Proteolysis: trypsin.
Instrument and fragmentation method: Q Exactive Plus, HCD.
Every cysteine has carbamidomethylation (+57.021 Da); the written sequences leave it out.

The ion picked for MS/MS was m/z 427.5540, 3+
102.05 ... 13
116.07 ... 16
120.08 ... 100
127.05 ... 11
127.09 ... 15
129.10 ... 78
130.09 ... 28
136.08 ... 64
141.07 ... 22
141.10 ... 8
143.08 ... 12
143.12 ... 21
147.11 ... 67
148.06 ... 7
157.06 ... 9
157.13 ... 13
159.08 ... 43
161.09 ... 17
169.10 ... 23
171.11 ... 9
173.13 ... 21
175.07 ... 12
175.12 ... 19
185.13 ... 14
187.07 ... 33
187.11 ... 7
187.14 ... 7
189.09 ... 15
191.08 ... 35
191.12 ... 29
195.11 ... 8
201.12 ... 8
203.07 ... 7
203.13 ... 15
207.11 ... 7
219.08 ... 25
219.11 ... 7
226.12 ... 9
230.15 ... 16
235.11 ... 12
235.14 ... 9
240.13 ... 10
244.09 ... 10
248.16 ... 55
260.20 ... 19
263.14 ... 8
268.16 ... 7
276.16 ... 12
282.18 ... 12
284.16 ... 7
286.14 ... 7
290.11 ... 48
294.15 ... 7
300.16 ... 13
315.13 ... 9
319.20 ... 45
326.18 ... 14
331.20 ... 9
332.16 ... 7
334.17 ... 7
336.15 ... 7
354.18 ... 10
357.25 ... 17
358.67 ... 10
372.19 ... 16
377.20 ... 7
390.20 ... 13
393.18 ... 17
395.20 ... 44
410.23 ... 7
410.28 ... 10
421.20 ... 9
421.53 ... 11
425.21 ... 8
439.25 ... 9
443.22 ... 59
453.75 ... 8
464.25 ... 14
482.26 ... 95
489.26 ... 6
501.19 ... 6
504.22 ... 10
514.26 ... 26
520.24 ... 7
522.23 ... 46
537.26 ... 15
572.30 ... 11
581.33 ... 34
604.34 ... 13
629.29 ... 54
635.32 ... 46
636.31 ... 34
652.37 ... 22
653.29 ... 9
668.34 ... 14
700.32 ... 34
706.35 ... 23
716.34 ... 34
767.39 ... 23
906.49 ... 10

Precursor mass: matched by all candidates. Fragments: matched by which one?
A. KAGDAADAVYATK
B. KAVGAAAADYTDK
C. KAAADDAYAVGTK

A
b and y ions matched to peaks: 12 for A, 1 for B and 2 for C.

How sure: secure
What each peak is: y1 147.11; y2 248.16; y3 319.20; y4 482.26; y5 581.33; y6 652.37; y7 767.39; b4 372.19; b5 443.22; b6 514.26; b7 629.29; b8 700.32; y1-18 129.10; y1-17 130.09; y2-18 230.15; y2-17^2+ 116.07; y4-18 464.25; b3-17 240.13; b3-18^2+ 120.08; b4-18 354.18; b5-18 425.21; AGD internal 244.09; DAV internal 286.14; AGDA internal 315.13; AVY internal 334.17; YAT internal 336.15; Imm-Y 136.08